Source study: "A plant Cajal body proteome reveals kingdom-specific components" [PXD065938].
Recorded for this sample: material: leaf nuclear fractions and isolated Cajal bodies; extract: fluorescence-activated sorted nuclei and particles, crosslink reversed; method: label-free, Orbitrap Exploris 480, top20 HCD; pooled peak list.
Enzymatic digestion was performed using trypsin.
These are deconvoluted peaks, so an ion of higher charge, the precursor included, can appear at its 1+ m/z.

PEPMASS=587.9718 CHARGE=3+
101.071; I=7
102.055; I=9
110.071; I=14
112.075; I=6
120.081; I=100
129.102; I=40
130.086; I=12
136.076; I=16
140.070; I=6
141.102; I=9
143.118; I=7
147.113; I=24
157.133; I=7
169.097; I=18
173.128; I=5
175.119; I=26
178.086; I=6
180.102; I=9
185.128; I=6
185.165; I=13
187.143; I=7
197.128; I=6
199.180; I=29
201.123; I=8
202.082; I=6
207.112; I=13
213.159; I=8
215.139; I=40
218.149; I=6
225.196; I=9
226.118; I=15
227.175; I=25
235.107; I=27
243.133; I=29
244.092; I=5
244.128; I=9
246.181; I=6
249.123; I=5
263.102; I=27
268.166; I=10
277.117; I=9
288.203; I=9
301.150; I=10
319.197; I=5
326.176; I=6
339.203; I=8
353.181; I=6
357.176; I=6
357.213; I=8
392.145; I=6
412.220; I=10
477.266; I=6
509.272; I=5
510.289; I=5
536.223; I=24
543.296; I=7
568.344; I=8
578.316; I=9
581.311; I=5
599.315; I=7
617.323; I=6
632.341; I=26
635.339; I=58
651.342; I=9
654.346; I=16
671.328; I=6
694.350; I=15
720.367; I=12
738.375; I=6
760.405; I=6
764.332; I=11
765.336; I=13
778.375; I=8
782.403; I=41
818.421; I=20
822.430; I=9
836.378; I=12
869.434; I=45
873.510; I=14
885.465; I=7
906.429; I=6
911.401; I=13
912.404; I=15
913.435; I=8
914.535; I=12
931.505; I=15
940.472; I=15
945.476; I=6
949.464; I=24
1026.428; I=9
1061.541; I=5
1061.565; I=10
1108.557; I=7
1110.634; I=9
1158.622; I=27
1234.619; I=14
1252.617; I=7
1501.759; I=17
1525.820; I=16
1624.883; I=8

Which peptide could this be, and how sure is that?
IEPAVSGPAASFGTSATAK
P(correct): 99%
Alternatives: none

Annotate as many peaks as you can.
147.113,y1
218.149,y2
319.197,y3
477.266,y5
578.316,y6
635.339,y7
782.403,y8
869.434,y9
940.472,y10
1108.557,y12
1252.617,y14
243.133,b2
510.289,b5
654.346,b7
822.430,b9
129.102,y1-H2O
130.086,y1-NH3
201.123,y2-NH3
617.323,y7-H2O
1234.619,y14-H2O
1501.759,y17-H2O
215.139,a2
226.118,int. GPA
244.128,int. VSG
268.166,int. PAV
412.220,int. PAVSG
509.272,int. PAVSGP
102.055,E immonium
120.081,F immonium

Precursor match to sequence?
From the calculated m/z, 587.9721, an error of -0.5 ppm follows.

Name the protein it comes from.
Zinc finger CCCH domain-containing protein 14-like (LOC104218339, A0A1U7VQ88, Nicotiana sylvestris), residues 152 to 170; it is shared, with other genes numbering 1.